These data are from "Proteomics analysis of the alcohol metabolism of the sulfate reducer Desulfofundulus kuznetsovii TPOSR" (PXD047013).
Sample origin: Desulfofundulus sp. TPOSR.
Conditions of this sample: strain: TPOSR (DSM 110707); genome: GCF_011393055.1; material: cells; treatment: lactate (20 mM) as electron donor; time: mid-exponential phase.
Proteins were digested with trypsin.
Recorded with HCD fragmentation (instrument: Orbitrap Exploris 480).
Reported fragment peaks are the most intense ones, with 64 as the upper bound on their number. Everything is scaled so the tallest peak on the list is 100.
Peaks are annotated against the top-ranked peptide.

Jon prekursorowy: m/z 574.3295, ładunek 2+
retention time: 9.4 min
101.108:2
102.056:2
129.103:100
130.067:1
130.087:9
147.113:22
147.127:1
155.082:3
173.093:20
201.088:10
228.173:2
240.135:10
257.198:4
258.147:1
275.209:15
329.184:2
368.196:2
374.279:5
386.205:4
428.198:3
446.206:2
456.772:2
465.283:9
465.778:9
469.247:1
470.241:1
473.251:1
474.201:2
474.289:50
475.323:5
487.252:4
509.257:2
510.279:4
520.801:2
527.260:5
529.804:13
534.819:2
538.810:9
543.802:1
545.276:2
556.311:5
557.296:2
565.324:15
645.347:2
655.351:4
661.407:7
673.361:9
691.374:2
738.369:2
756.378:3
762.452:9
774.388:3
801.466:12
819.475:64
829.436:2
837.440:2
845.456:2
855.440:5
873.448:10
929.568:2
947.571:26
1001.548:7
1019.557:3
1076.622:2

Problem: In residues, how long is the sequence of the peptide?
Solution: 10 residues.

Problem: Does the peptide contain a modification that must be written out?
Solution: No.

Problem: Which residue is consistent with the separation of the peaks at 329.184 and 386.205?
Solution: It works out to 57.021, which fits glycine (G) (residue mass 57.021).

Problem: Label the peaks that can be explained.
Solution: 129.103 -> y1-H2O, 819.475 -> y7, 474.289 -> y8^2, 947.571 -> y8, 147.113 -> y1, 173.093 -> a2, 565.324 -> parent-H2O^2, 275.209 -> y2, 529.804 -> y9-H2O^2, 801.466 -> y7-H2O, 240.135 -> int(EK-H2O), 873.448 -> b8, 201.088 -> b2, 465.778 -> y8-NH3^2, 130.087 -> y1-NH3, 465.283 -> y8-H2O^2, 762.452 -> y6, 538.810 -> y9^2, 1001.548 -> b9, 661.407 -> y5, 855.440 -> b8-H2O, 475.323 -> y4, 374.279 -> y3, 257.198 -> y2-H2O, 386.205 -> b4, 487.252 -> b5, 774.388 -> b7, 756.378 -> b7-H2O, 102.056 -> E immonium, 929.568 -> y8-H2O, 228.173 -> int(VK), 446.206 -> int(GTWT), 329.184 -> b3, 1076.622 -> y9, 368.196 -> b4-H2O, 101.108 -> K immonium, 845.456 -> a8, 258.147 -> int(EK), 469.247 -> b5-H2O, 473.251 -> int(KGTW)

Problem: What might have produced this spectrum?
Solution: AEKGTWTVKK [high]

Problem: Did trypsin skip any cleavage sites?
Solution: The missed-cleavage count is 2, with no cut after K3 and K9.